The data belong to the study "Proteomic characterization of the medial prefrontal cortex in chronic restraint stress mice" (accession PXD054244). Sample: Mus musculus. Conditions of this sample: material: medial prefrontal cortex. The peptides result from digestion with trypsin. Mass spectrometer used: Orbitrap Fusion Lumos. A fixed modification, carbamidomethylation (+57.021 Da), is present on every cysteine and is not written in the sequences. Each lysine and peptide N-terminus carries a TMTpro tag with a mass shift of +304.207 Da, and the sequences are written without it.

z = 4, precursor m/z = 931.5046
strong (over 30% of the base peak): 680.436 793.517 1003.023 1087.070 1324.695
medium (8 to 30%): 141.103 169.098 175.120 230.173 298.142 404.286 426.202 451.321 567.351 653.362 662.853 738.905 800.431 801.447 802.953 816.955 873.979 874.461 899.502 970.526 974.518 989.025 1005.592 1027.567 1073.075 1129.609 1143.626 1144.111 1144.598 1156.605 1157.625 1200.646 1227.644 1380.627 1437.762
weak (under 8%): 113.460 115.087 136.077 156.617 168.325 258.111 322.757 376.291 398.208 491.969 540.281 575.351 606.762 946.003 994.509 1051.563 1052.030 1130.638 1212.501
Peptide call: VYLLPDGREEGVGGSGGGPALLPAEGAVFLTTYR
Estimated confidence: secure
Chemical formula: C162[13C]7H265N41[15N]2O51
Precursor error: +6.8 ppm
Protein: Myotubularin-related protein 5 (Sbf1, Q6ZPE2)
Location: 902-935
Observed mass: 3721.989 Da
Residues whose order the peaks leave open: P5-D6, G7-E10, G11-V12, S15-G16, T31-Y33
Fragment annotation: 136.077 (Imm-Y); 141.103 (internal-PA-CO); 169.098 (internal-PA); 175.120 (y1); 258.111 (internal-AEG); 298.142 (internal-PAE); 376.291 (a1); 404.286 (b1); 426.202 (internal-PAEGA); 540.281 (y4); 567.351 (b2); 653.362 (y5); 662.853 (y12^2); 680.436 (b3); 738.905 (b10^2); 793.517 (b4); 800.431 (y6); 802.953 (y15-NH3^2); 816.955 (b12^2); 873.979 (b14^2); 899.502 (y7); 946.003 (b16^2); 970.526 (y8); 974.518 (b17^2); 989.025 (y20^2); 994.509 (b18-NH3^2); 1003.023 (b18^2); 1005.592 (b6); 1027.567 (y9); 1051.563 (b19^2); 1087.070 (b20^2); 1143.626 (b21^2); 1156.605 (y10); 1227.644 (y11); 1324.695 (y12); 1437.762 (y13)